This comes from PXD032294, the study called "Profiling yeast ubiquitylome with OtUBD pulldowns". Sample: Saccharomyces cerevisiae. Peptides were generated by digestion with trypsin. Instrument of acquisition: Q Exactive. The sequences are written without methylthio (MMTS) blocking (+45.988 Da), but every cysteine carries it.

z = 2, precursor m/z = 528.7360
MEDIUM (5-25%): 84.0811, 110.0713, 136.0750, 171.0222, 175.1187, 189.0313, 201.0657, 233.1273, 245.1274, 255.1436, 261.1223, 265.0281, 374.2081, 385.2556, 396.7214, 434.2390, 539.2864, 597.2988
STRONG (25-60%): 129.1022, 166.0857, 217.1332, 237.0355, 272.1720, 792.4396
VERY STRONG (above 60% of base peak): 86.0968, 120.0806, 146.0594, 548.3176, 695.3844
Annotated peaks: 175.1187 (y1), 272.1720 (y2), 385.2556 (y3), 548.3176 (y4), 695.3844 (y5), 792.4396 (y6), 396.7214 (y6^2), 265.0281 (b2), 255.1436 (y2-NH3), 237.0355 (a2), 217.1332 (internal PF-CO), 245.1274 (internal PF), 374.2081 (internal YIP), 86.0968 (imm(L/I)), 120.0806 (imm(F)), 136.0750 (imm(Y))
Peptide call: DCPFYIPR, secure
Calculated monoisotopic mass: 1055.4569 Da
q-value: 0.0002
Protein: tRNA (uracil-O(2)-)-methyltransferase (TRM44, Q02648)
Observed mass: 1055.457 Da
Order not fixed by the main ion series: D1-C2